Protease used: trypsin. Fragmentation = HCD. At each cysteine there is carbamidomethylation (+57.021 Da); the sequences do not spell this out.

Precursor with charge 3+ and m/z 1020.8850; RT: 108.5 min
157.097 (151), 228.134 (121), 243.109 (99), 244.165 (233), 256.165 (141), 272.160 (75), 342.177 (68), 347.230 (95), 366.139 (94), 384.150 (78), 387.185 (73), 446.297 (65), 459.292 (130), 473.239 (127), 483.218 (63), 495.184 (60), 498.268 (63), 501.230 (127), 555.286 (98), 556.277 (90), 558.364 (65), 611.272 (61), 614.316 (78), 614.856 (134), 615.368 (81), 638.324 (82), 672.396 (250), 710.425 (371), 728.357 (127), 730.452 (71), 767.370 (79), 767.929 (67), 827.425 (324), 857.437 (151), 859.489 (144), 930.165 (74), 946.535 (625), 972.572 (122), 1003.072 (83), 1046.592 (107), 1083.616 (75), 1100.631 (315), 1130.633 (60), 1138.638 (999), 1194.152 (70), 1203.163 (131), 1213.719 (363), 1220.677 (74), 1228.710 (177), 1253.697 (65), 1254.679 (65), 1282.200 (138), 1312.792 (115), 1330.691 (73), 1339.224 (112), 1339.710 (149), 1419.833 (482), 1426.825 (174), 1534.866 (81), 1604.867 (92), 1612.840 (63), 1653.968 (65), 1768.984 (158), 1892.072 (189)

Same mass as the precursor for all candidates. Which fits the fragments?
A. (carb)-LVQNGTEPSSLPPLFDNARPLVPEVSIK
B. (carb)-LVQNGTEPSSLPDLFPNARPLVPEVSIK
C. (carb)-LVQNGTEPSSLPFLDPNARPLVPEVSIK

Best fit: C
b and y ions that find a matching peak: 16 for A, 18 for B and 20 for C.

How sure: confident
Peak assignments: 1138.638 y21(2+), 946.535 y17(2+), 1419.833 y13, 710.425 y13(2+), 672.396 y6, 1892.072 y17, 157.097 b1, 256.165 b2, 1282.200 y24(2+), 1203.163 y22(2+), 473.239 internal PFLD, 228.134 internal VQ, 1339.224 y25(2+), 1046.592 y19(2+), 243.109 internal QN, 555.286 b5, 347.230 y3, 1003.072 y18(2+), 638.324 b6-18, 1534.866 y14, 767.370 b7-18, 1330.691 y25-17(2+), 1194.152 y22-18(2+), 342.177 internal VQN, 767.929 y14(2+), 1253.697 y23(2+), 446.297 y4, 498.268 b4